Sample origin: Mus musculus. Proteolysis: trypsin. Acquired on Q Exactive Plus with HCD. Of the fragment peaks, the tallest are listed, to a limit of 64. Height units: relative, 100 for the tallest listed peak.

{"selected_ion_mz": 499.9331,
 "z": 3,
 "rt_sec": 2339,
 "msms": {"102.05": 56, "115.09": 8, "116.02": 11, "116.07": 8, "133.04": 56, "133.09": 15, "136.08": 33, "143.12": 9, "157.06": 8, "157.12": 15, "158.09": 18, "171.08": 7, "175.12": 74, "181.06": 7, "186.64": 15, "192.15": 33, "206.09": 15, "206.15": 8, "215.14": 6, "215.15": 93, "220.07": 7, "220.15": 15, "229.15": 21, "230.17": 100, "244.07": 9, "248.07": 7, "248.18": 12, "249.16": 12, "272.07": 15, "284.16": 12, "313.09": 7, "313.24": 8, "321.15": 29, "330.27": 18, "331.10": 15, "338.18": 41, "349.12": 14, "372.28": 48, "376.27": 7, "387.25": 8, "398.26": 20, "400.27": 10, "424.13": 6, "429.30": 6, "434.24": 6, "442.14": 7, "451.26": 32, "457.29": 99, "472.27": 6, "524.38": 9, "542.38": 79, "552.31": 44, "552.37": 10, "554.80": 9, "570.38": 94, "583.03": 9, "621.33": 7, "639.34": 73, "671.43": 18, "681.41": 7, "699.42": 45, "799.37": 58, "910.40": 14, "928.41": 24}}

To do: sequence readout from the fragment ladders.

Converting the precursor at m/z 499.9331 (3+) to neutral mass gives 1496.777 Da.

Start at 19.018 (water plus a proton) and follow the y series from the C-terminus:
y1 175.12: +156.10 = R
y2 338.18: +163.06 = Y
y3 451.26: +113.08 = L/I
y4 552.31: +101.05 = T
y5 639.34: +87.03 = S
y6 799.37: +160.03 = C(+57.02)
y7 928.41: +129.04 = E
Beyond the last y ion, up to the whole peptide (MH+): 569.37 = a gap that this step does not resolve

b ladder, read from the N-terminal end, beginning with a proton (1.007):
b? 400.27: +399.26 = a gap that may be A + V, or G + L/I, after taking off the terminal +229.16 (this step gives no order)
b? 457.29: +57.02 = G
b? 570.38: +113.09 = L/I
b? 699.42: +129.04 = E

Reading, N- to C-terminus: (399.26 Da)GLEC(cam)STLYR (unresolved stretches are given as masses). L stands for leucine or isoleucine, which have the same mass.

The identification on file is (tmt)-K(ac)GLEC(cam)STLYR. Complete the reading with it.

(tmt)-K(ac) weighs 399.268, for the gap of 399.26.
Peptide mass: 1496.786 Da (calculated).

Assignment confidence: high
Annotation: 230.17 (tag ion), 457.29 (b2), 570.38 (b3), 542.38 (a3), 175.12 (y1), 639.34 (y5), 799.37 (y6), 133.04 (imm C(cam)), 102.05 (imm E), 372.28 (a1), 699.42 (b4), 552.31 (y4), 338.18 (y2), 136.08 (imm Y), 451.26 (y3), 321.15 (y2-NH3), 928.41 (y7), 229.15 (b2(2+)), 671.43 (a4), 158.09 (y1-NH3), 220.15 (b2-H2O(2+)), 331.10 (internal-C(cam)ST-H2O), 349.12 (internal-C(cam)ST), 910.40 (y7-H2O), 400.27 (b1), 552.37 (b3-H2O), 143.12 (imm K(ac)), 681.41 (b4-H2O), 220.07 (internal-C(cam)S-CO), 248.07 (internal-C(cam)S), 621.33 (y5-H2O), 434.24 (y3-NH3), 429.30 (a2), 215.14 (internal-TL)